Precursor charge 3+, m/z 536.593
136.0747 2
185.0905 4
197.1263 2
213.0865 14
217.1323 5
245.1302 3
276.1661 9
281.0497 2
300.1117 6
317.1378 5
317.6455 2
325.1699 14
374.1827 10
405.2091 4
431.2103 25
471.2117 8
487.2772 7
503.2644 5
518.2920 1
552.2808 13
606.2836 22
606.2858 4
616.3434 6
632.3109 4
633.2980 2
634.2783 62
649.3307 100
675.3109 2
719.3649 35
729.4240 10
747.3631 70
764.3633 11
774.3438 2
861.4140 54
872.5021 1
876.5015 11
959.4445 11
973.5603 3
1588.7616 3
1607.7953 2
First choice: C[+57.0215]RPGYLPDPFETR [99%]
Mods: carbamidomethylation on C1 | Intensity explained: 88% | Backbone bonds with an ion: 9 of 12 | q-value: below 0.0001 | Order not shown by the fragments: C1-R2, P3-G4, T12-R13
Ions assigned: 276.1661 y2; 405.2091 y3; 552.2808 y4; 649.3307 y5; 325.1699 y5++; 764.3633 y6; 861.4140 y7; 431.2103 y7++; 317.1378 b2; 471.2117 b4; 634.2783 b5; 317.6455 b5++; 747.3631 b6; 374.1827 b6++; 959.4445 b8; 632.3109 y5-NH3; 300.1117 b2-NH3; 606.2836 a5; 719.3649 a6; 213.0865 int. PD; 217.1323 int. PF-CO; 245.1302 int. PF; 136.0747 immonium Y

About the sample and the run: The sample is from Sus scrofa domesticus. Recorded for this sample: material: spermatozoa. The digest was prepared with trypsin. Which instrument? TripleTOF 5600.